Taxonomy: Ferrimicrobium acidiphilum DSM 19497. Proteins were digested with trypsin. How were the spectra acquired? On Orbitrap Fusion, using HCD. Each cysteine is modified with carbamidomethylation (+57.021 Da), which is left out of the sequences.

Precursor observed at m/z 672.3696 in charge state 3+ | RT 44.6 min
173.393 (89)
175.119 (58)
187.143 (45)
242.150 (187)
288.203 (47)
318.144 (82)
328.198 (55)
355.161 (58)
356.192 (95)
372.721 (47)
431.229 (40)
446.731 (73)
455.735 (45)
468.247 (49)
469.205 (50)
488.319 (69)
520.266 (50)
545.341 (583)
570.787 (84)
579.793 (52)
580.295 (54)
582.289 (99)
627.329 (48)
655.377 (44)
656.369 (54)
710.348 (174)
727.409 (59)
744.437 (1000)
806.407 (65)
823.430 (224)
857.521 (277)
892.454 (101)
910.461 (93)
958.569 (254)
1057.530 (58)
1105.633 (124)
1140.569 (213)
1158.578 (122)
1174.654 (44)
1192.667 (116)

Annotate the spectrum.
y1 +R at 175.119, y2 +L at 288.203, y4 +SL at 488.319, y5 +G at 545.341, y7 +AQ at 744.437, y7++ at 372.721, y8 +I at 857.521, y9 +T at 958.569, y10 +F at 1105.633, y11 +S at 1192.667, b2 +LQ at 242.150, b3 +N at 356.192, b5 +PE at 582.289, b6 +Q at 710.348, b7 +I at 823.430, b8 +S at 910.461, b9 +F at 1057.530, b10 +T at 1158.578, y6-NH3 at 656.369, y7-NH3 at 727.409, y11-H2O at 1174.654, b7-NH3 at 806.407, b8-H2O at 892.454, b10-H2O at 1140.569, a3 at 328.198, PEQ internal at 355.161, PEQI internal at 468.247, QNPE internal at 469.205

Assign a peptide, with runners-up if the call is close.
{"LQNPEQISFTIAQGSLLR": "99%"}

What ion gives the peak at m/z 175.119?
Peak m/z 175.119 -> y1: the last residue (R), charge 1+.

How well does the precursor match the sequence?
Using the theoretical m/z of 672.3689, one obtains an error of +1.1 ppm.